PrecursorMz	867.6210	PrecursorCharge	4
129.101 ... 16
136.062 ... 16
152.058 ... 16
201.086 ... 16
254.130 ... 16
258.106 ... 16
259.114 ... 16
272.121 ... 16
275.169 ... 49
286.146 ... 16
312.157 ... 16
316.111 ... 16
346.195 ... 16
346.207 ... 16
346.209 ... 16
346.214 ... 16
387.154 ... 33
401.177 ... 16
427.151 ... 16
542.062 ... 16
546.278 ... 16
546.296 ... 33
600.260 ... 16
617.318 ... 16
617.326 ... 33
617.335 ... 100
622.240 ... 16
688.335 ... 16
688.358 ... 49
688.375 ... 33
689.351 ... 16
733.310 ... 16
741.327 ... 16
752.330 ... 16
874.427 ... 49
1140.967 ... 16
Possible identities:
1. EAAADEAGVEDEAAAKPDVEGDGGS[Phospho]GDDAAAAEAGAK: strong, 90%
Modified residues: phosphorylation on S25
Formula: C135H212N39O66P
Monoisotopic mass: 3466.4169 Da
Precursor error: +10.9 ppm
Matched intensity: 41%
Bond coverage: 9 of 36
Source protein: SAP domain-containing protein (CHLRE_03g204950v5, A0A2K3DZ41)
Measured neutral mass: 3466.455 Da
Residues the ladder does not order: E1-A2, A4-E12, A13-D27, D28-A29, A32-E33, G35-K37
Identified fragments: {"129.101": "y_1-H2O", "201.086": "b_2", "258.106": "AAD internal", "272.121": "b_3", "275.169": "y_3", "312.157": "PDV internal", "316.111": "ADE internal", "346.209": "y_4", "546.296": "y_6", "617.326": "y_7", "688.358": "y_8", "874.427": "y_10", "1140.967": "y_25++"}

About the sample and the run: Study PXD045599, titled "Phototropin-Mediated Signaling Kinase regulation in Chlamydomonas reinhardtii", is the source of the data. Origin (species): Chlamydomonas reinhardtii. The protease here was trypsin. Mass spectrometer used: TripleTOF 5600.